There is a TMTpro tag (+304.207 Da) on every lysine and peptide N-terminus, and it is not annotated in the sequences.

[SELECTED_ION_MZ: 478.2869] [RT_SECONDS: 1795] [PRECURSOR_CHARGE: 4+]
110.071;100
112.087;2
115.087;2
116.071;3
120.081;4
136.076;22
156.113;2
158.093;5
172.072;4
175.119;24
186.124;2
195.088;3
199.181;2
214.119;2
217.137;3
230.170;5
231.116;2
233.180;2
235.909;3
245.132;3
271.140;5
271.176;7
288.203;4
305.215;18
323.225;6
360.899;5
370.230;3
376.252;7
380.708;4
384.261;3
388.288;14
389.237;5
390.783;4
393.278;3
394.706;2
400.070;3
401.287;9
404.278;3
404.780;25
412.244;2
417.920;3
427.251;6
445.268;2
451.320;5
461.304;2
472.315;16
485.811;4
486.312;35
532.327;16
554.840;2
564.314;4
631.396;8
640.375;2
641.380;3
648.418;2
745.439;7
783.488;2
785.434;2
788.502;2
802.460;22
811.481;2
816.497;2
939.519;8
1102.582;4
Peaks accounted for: 175.12 (y1+); 288.20 (y2+); 401.29 (y3+); 532.33 (y4+); 631.40 (y5+); 745.44 (y6+); 802.46 (y7+); 939.52 (y8+); 1102.58 (y9+); 376.25 (b1+); 404.78 (b2++); 486.31 (b3++); 554.84 (b4++); 370.23 (b4+++); 389.24 (b5+++); 640.38 (b6++); 427.25 (b6+++); 158.09 (y1-NH3+); 271.18 (y2-NH3+); 384.26 (y3-NH3+); 785.43 (y7-NH3+); 172.07 (internal-GN); 186.12 (internal-NV-CO); 195.09 (internal-HG); 214.12 (internal-NV); 217.14 (internal-ML-CO); 231.12 (internal-VM); 245.13 (internal-ML); 271.14 (internal-GNV); 110.07 (Imm-H); 112.09 (Imm-R-NH3); 136.08 (Imm-Y); 305.22 (whole tag)
ID: AKYHGNVMLLR
Confidence: firm
Other candidates: none found
PTMs: only the fixed ones; Molecular formula: C74[13C]14H146N20[15N]4O20S; Matched intensity: 76%; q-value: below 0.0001; Protein: Fatty acid synthase (FASN, P49327); Order not fixed by the main ion series: none

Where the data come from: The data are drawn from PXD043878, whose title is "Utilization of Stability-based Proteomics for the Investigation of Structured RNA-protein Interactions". Organism of origin: Homo sapiens. The sample: strain: LNCaP; material: nuclear lysate. Digestion: trypsin. MS2 spectra: HCD, acquired on Orbitrap Exploris 480.